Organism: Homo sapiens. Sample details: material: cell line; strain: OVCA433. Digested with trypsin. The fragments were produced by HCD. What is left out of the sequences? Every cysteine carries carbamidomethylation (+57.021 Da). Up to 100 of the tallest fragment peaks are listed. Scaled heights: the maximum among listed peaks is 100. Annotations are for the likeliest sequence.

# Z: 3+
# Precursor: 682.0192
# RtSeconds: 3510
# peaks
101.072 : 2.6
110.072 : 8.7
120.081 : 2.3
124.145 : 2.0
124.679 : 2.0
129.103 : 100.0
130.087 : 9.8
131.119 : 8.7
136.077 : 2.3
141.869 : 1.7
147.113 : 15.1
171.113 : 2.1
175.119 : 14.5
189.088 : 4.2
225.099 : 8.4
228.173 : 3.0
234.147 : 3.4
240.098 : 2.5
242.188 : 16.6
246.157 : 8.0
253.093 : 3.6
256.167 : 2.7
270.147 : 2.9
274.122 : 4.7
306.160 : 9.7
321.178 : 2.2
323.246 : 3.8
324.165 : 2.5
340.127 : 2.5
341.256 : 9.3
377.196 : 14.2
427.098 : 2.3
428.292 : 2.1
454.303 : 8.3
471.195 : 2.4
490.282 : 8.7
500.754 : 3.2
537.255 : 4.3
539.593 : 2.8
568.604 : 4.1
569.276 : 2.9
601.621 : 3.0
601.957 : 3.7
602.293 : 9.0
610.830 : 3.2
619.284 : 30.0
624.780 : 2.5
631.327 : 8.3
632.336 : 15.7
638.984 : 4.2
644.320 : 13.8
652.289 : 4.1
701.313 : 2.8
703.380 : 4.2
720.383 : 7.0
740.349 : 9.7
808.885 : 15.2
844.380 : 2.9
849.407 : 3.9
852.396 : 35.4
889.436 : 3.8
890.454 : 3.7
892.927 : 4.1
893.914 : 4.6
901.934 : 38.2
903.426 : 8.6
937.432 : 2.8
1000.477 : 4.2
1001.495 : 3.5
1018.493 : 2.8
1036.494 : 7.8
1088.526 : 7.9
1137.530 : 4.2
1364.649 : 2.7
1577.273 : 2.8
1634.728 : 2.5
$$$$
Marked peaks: {"147.113": "y1", "234.147": "y2", "321.178": "y3", "537.255": "y5", "652.289": "y6", "937.432": "y8", "1036.494": "y9", "1137.530": "y10", "569.276": "y10²⁺", "1364.649": "y12", "740.349": "y13²⁺", "808.885": "y14²⁺", "852.396": "y15²⁺", "568.604": "y15³⁺", "901.934": "y16²⁺", "601.621": "y16³⁺", "644.320": "y17³⁺", "242.188": "b2", "341.256": "b3", "428.292": "b4", "129.103": "y1-H2O", "130.087": "y1-NH3", "1018.493": "y9-H2O", "892.927": "y16-H2O²⁺", "323.246": "b3-H2O", "340.127": "int(SHD)", "110.072": "imm(H)", "601.957": "y16³⁺+i"}
Plausible peptides:
1. LKVSHDNLTVERDESSSK, firm, 99%
Share of listed intensity explained: 55%
Bonds covered: 14 of 17